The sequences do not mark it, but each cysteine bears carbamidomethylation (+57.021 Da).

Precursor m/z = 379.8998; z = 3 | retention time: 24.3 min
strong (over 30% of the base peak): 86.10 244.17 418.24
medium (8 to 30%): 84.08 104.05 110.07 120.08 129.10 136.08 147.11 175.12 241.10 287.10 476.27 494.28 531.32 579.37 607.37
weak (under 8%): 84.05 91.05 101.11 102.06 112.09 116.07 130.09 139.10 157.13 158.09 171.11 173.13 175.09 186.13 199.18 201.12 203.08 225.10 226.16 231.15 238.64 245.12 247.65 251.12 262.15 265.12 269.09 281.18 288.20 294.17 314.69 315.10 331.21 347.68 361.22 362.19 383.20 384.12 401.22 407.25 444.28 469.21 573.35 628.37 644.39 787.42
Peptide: RHLSIIGVSR
Confidence in the match: 99%
Mods: none
Molecular formula: C49H88N18O13
Mass error: -0.2 ppm
Intensity explained: 52%
Bond coverage: 8 of 9
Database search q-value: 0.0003
Taxon: Trichuris suis
Observed mass: 1136.678 Da
Order taken from the database: R1-H2
Matched peaks: y1 +R (175.12) | y2 +S (262.15) | y3 +V (361.22) | y4 +G (418.24) | y5 +I (531.32) | b2 +RH (294.17) | b3 +L (407.25) | b4 +S (494.28) | b4²⁺ (247.65) | b5 +I (607.37) | y1-NH3 (158.09) | y2-NH3 (245.12) | y4-NH3 (401.22) | b4-H2O (476.27) | b4-H2O²⁺ (238.64) | a5 (579.37) | int(IG) (171.11) | int(LS-CO) (173.13) | int(LS) (201.12) | immonium L/I (86.10) | immonium H (110.07) | immonium R-NH3 (112.09)

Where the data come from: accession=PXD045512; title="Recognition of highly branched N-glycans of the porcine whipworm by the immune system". Taxonomy: Trichuris suis. SDS-PAGE band excised, reduced, alkylated, in-gel trypsin digestion; nano-LC on Acclaim PepMap C18 (25 cm) with acetonitrile/formic acid gradient; Q Exactive HF Orbitrap, positive mode, top-10 HCD data-dependent acquisition. The proteins had been digested by trypsin.